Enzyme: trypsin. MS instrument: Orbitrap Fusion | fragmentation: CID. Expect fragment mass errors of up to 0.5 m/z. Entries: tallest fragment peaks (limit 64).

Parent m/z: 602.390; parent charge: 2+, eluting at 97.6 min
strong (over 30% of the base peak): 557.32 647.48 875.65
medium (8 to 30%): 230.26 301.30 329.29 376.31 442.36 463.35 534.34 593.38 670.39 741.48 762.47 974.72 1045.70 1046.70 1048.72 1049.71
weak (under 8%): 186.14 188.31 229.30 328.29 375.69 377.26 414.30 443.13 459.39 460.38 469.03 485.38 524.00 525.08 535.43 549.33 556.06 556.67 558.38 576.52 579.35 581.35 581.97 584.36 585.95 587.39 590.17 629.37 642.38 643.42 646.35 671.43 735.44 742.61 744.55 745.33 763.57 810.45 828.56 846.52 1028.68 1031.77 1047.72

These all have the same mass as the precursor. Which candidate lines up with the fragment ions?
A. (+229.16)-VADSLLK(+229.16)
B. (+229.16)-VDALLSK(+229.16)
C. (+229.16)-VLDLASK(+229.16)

Answer: C ((+229.16)-VLDLASK(+229.16)). Matches (b and y ions) = 4 for A, 7 for B and 12 for C.

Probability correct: 99%
Peak labels: b3 (557.32) | y4 (647.48) | y6 (875.65) | b1 (329.29) | y5 (762.47) | y3 (534.34) | y2 (463.35) | b5 (741.48) | b4 (670.39) | parent-H2O 2+ (593.38) | b2 (442.36) | a1 (301.30) | y1 (376.31) | b3 iso1 (558.38) | b6 (828.56) | a2 (414.30) | y3 iso1 (535.43) | b4 iso1 (671.43) | y5 iso1 (763.57) | b5 iso1 (742.61) | y1 iso1 (377.26)